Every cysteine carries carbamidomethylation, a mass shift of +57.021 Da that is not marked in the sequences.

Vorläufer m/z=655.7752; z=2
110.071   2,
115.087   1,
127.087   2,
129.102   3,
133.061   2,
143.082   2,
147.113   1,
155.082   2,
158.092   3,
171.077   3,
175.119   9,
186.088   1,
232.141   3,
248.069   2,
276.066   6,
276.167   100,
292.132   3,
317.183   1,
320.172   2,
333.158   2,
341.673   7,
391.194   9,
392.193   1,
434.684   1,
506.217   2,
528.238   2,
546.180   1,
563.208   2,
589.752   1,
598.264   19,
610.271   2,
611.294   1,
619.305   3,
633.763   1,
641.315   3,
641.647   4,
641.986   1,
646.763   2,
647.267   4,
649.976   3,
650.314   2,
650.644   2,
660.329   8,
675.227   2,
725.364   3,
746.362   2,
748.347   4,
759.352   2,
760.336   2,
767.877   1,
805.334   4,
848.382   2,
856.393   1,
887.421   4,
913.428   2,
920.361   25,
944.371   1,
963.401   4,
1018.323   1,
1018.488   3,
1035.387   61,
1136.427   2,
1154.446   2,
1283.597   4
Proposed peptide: DCMRELDDTR
Posterior probability: 99%
Other candidates: none found
Monoisotopic mass: 1309.5391 Da
Mass error: -2.5 ppm
Backbone bonds with an ion: 8 of 9
Protein match: Myosin-9 (Myh9, Q8VDD5)
Protein's organism: Mus musculus
Fragment assignments:
- y1-NH3, 158.092
- y1, 175.119
- a2, 248.069
- b2, 276.066
- y2, 276.167
- y3, 391.194
- y4, 506.217
- b4-NH3, 546.180
- b4, 563.208
- y9-NH3²⁺, 589.752
- y9²⁺, 598.264
- y5, 619.305
- parent-NH3²⁺, 647.267
- b5-NH3, 675.227
- y6, 748.347
- b6, 805.334
- y7-NH3, 887.421
- b7, 920.361
- b8, 1035.387
- b9, 1136.427

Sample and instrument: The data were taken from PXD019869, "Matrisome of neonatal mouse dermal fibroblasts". The sample material stems from Mus musculus. Conditions of this sample: material: extracellular matrix deposited by neonatal dermal fibroblasts; genotype: wild type; extract: decellularized matrix, urea solubilized, deglycosylated, Lys-C/trypsin digest. Protein digestion was performed with trypsin. Data acquired on LTQ Orbitrap Velos.